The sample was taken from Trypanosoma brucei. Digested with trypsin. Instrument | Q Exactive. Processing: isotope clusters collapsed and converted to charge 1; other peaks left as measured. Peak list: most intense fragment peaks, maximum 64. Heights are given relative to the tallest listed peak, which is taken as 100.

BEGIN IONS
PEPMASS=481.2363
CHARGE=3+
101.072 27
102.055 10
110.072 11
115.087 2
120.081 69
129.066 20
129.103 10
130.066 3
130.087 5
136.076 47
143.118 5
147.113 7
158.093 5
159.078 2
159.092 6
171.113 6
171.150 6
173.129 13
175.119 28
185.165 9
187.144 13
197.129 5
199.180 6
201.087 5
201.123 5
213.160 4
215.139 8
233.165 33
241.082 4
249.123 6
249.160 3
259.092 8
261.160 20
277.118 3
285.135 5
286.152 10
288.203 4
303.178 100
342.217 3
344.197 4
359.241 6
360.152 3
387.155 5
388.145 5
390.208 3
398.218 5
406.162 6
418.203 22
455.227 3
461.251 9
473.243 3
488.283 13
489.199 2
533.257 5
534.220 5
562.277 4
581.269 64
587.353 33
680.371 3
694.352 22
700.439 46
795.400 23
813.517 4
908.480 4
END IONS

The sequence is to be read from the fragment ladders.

The 3+ precursor at m/z 481.2363 corresponds to a neutral mass of 1440.687 Da.

y series, C-terminal end first, starting from the mass of water plus a proton (19.018):
y1 175.119: +156.101 = R
y2 303.178: +128.059 = Q
y3 418.203: +115.025 = D
y4 581.269: +163.066 = Y
y5 694.352: +113.083 = L/I
y6 795.400: +101.048 = T
y7 908.480: +113.080 = L/I
Gap from the last y ion to MH+: 533.21 = residues not identified by this step

b ions: N-terminus first, starting mass one proton (1.007):
b ion 129.066: +128.059 = possibly Q, or A + G (order not shown)
b ion 387.155: +258.089 = a mass that would fit E + E
b ion 534.220: +147.065 = F

Partial sequence: [128.059 Da][258.089 Da]FLTLYDQR. Any L could be I.

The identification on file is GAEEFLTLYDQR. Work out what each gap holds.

GA weighs 128.059, for the gap of 128.059.
EE weighs 258.085, for the gap of 258.089.
The whole peptide comes to 1440.689 Da, against 1440.687 measured.

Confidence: 0.99
Fragment assignments:
101.072  a(2)
102.055  immonium E
120.081  immonium F
129.066  b(2)
136.076  immonium Y
158.093  y(1)-NH3
175.119  y(1)
187.144  int LT-CO
197.129  int LT-H2O
201.087  int AE
215.139  int LT
233.165  int FL-CO
241.082  int EE-H2O
249.123  int EF-CO
259.092  int EE
261.160  int FL
277.118  int EF
286.152  y(2)-NH3
303.178  y(2)
387.155  b(4)
406.162  int EEF
418.203  y(3)
534.220  b(5)
581.269  y(4)
694.352  y(5)
795.400  y(6)
908.480  y(7)